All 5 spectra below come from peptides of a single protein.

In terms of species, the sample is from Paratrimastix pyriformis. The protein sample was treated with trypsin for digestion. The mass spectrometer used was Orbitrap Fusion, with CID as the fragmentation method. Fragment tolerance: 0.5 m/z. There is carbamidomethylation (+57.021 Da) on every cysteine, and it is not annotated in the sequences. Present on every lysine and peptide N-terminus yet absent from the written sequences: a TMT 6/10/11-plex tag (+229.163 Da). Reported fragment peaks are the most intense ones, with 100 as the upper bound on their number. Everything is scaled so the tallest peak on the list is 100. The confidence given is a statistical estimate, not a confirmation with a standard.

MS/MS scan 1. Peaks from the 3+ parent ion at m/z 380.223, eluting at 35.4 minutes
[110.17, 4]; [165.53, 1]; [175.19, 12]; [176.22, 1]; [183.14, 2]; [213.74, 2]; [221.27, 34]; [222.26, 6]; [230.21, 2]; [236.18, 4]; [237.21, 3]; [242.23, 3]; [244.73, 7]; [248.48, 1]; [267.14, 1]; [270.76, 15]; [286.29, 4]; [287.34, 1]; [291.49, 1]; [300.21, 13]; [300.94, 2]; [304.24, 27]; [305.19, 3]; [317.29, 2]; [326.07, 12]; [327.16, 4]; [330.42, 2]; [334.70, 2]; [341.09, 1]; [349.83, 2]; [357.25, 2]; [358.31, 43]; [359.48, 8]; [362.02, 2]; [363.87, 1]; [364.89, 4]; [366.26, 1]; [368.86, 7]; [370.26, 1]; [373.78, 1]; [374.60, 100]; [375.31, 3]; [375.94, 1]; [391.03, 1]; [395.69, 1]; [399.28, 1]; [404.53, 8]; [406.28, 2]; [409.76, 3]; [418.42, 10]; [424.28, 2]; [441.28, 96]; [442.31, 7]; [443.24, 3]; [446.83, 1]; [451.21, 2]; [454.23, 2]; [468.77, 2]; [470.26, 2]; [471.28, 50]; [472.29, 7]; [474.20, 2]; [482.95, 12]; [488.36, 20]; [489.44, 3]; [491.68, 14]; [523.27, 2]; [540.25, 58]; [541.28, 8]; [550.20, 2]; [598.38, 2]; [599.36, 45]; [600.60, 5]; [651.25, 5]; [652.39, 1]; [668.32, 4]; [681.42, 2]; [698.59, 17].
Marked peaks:
- 175.19: y_1 +R
- 304.24: y_2 +E
- 441.28: y_3 +H
- 221.27: y_3 2+
- 540.25: y_4 +V
- 270.76: y_4 2+
- 668.32: y_5 +Q
- 358.31: b_1 +Q
- 471.28: b_2 +L
- 599.36: b_3 +Q
- 300.21: b_3 2+
- 698.59: b_4 +V
- 349.83: b_4 2+
- 418.42: b_5 2+ +H
- 482.95: b_6 2+ +E
- 286.29: y_2-H2O
- 374.60: parent-H2O 3+
- 110.17: immonium H
- 359.48: b_1 isotope
- 442.31: y_3 isotope
- 472.29: b_2 isotope
- 541.28: y_4 isotope
Best match: QLQVHER
ID confidence: confident

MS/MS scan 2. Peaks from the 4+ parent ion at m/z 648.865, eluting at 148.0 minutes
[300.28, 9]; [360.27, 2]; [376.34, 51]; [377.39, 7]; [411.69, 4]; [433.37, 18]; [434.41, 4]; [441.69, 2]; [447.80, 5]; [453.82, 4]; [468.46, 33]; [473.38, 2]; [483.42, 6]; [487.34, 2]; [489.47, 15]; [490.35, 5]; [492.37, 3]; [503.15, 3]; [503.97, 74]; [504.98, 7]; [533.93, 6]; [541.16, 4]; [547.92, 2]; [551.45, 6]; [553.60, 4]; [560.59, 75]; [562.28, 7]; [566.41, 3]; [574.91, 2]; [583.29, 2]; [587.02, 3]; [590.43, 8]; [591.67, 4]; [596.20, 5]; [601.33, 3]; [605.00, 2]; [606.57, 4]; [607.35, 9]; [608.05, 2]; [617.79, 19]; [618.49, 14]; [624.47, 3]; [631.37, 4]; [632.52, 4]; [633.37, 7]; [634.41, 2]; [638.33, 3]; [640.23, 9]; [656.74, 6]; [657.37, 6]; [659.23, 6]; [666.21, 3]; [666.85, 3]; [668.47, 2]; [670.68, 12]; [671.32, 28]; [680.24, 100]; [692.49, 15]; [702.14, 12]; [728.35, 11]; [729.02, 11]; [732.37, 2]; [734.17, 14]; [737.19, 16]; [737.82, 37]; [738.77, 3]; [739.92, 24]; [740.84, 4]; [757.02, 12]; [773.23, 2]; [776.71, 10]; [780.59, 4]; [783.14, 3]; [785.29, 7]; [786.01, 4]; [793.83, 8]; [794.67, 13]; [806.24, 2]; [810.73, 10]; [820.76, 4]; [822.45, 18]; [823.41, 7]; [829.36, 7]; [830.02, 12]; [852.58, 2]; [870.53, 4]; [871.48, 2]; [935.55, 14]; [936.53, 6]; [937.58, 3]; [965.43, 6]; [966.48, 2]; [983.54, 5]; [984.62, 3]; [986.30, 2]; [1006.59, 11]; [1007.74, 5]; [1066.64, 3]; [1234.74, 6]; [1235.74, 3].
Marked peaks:
- 376.34: y_1 +K
- 489.47: y_2 +I
- 590.43: y_3 +T
- 776.71: y_5 +GE
- 680.24: y_11 2+
- 737.82: y_12 2+ +D
- 487.34: b_3 +SAV
- 822.45: b_6 +GDY
- 935.55: b_7 +I
- 468.46: b_7 2+
- 1006.59: b_8 +A
- 503.97: b_8 2+
- 560.59: b_9 2+ +L
- 1234.74: b_10 +D
- 617.79: b_10 2+
- 702.14: b_12 2+ +PA
- 377.39: y_1 isotope
- 490.35: y_2 isotope
- 823.41: b_6 isotope
- 936.53: b_7 isotope
- 1007.74: b_8 isotope
- 1235.74: b_10 isotope
Best match: SAVGDYIALDPAPVFAGETIK
ID confidence: confident

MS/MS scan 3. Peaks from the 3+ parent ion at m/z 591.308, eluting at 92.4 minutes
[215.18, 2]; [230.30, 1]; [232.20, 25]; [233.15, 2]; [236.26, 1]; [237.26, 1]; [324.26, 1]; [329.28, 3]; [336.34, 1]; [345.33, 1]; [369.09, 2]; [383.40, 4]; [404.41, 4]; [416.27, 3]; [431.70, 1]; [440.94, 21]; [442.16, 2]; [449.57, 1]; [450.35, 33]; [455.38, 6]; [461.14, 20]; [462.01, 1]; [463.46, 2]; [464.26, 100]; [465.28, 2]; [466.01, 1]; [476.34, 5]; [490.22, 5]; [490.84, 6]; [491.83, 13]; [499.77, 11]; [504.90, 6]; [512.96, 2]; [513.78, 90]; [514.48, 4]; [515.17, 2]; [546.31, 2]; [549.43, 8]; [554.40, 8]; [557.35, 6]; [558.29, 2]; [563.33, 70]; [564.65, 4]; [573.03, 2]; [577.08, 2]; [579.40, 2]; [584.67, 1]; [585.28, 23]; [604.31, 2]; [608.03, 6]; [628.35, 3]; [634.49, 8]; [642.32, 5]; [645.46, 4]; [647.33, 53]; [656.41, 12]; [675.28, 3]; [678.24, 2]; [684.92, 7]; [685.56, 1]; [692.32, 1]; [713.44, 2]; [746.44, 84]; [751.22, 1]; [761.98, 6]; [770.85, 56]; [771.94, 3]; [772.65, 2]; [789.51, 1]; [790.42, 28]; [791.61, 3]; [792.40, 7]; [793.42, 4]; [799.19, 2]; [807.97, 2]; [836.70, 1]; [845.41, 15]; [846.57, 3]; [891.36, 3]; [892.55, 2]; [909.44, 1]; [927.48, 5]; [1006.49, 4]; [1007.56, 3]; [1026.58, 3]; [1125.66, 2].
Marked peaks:
- 232.20: y_2 +GR
- 461.14: y_5 +GGD
- 647.33: y_6 +W
- 746.44: y_7 +V
- 845.41: y_8 +V
- 491.83: y_9 2+ +H
- 549.43: y_10 2+ +D
- 329.28: b_1 +V
- 476.34: b_2 +F
- 604.31: b_3 +Q
- 790.42: b_5 +AD
- 927.48: b_6 +H
- 464.26: b_6 2+
- 1026.58: b_7 +V
- 513.78: b_7 2+
- 1125.66: b_8 +V
- 563.33: b_8 2+
- 656.41: b_9 2+ +W
- 684.92: b_10 2+ +G
- 770.85: b_12 2+ +GD
- 462.01: y_5 isotope
- 791.61: b_5 isotope
- 846.57: y_8 isotope
Best match: VFQADHVVWGGDGR
ID confidence: confident

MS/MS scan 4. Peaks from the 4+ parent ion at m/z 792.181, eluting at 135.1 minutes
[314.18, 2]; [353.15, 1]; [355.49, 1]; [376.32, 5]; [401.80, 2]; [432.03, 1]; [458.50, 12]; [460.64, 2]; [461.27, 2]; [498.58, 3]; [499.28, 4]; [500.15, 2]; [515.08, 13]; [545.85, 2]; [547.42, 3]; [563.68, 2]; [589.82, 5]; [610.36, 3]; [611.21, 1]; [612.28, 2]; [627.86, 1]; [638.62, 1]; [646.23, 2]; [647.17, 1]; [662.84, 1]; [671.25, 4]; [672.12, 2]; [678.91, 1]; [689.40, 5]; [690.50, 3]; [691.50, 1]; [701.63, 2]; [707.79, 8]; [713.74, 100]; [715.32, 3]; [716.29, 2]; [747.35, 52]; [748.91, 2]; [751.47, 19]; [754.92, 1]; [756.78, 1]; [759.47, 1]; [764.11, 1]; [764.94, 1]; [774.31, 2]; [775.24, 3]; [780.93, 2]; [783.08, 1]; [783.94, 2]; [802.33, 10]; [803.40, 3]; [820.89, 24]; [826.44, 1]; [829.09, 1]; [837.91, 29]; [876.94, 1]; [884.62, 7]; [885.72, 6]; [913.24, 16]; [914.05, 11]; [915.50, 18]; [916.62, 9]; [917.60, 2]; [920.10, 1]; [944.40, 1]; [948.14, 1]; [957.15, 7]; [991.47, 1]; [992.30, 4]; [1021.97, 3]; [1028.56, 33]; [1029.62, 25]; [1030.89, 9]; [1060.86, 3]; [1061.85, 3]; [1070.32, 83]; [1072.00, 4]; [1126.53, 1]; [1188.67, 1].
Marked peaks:
- 376.32: y_1 +K
- 610.36: y_3 +PH
- 747.35: y_13 2+
- 884.62: y_15 2+ +QF
- 913.24: y_16 2+ +G
- 713.74: y_19 3+ +PES
- 751.47: y_20 3+ +L
- 689.40: b_5
- 802.33: b_6 +L
- 915.50: b_7 +I
- 458.50: b_7 2+
- 1028.56: b_8 +L
- 515.08: b_8 2+
- 837.91: b_14 2+
- 611.21: y_3 isotope
- 690.50: b_5 isotope
- 803.40: b_6 isotope
- 916.62: b_7 isotope
- 1029.62: b_8 isotope
Best match: GEESGLILPESGQFPAFSVAGPGVPHK
ID confidence: confident

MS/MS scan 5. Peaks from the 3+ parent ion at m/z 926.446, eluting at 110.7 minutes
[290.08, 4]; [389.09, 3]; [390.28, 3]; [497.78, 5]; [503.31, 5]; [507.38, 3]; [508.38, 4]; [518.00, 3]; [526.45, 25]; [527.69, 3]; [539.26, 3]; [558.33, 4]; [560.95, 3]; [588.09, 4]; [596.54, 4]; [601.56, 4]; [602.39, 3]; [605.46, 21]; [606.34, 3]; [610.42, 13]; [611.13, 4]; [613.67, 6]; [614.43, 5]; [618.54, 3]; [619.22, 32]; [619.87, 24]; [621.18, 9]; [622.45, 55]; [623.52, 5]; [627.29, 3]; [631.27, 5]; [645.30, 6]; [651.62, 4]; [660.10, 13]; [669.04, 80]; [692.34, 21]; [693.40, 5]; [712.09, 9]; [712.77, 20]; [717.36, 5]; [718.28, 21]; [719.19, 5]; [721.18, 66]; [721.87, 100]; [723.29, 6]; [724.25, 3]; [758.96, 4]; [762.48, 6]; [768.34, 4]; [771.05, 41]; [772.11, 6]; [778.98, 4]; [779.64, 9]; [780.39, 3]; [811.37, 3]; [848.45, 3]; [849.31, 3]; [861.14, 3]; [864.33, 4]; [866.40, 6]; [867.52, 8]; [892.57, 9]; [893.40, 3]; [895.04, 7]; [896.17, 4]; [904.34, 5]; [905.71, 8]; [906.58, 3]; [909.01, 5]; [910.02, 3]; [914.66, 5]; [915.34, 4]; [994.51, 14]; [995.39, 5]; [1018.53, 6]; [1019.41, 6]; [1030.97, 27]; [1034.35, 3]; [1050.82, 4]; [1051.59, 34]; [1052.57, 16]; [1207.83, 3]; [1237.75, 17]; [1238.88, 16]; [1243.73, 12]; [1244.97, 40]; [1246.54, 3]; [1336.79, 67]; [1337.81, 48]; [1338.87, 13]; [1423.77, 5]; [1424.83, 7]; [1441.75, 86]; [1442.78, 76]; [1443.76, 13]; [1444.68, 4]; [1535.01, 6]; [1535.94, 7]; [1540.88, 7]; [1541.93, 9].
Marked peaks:
- 290.08: y_2 +DR
- 503.31: y_4 +NV
- 631.27: y_5 +Q
- 718.28: y_6 +S
- 904.34: y_7 +W
- 1018.53: y_8 +N
- 1243.73: y_10 +PQ
- 622.45: y_10 2+
- 1441.75: y_12 +PT
- 721.18: y_12 2+
- 1540.88: y_13 +V
- 771.05: y_13 2+
- 892.57: y_15 2+ +GW
- 507.38: b_2 +NY
- 621.18: b_3 +N
- 692.34: b_4 +A
- 779.64: b_5 +S
- 866.40: b_6 +S
- 994.51: b_7 +Q
- 1051.59: b_8 +G
- 526.45: b_8 2+
- 1237.75: b_9 +W
- 1336.79: b_10 +V
- 669.04: b_10 2+
- 1535.01: b_12 +PT
- 1030.97: b_16 2+
- 1244.97: b_20 2+
- 848.45: b_6-H2O
- 712.77: y_12-H2O 2+ or y_12-NH3 2+
- 693.40: b_4 isotope
- 719.19: y_6 isotope
- 995.39: b_7 isotope
- 1052.57: b_8 isotope
- 1238.88: b_9 isotope
- 1337.81: b_10 isotope
- 1442.78: y_12 isotope
- 1535.94: b_12 isotope
Best match: NYNASSQGWVPTPQNWSQNVDR
ID confidence: confident

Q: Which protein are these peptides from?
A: Phytoene desaturase (PAPYR_2440, A0ABQ8UQD9).

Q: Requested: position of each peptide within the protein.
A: VFQADHVVWGGDGR (283-296), SAVGDYIALDPAPVFAGETIK (355-375), QLQVHER (376-382), GEESGLILPESGQFPAFSVAGPGVPHK (383-409), NYNASSQGWVPTPQNWSQNVDR (495-516).

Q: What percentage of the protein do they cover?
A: Residues covered: 91; residues in the protein: 611; coverage: 15%.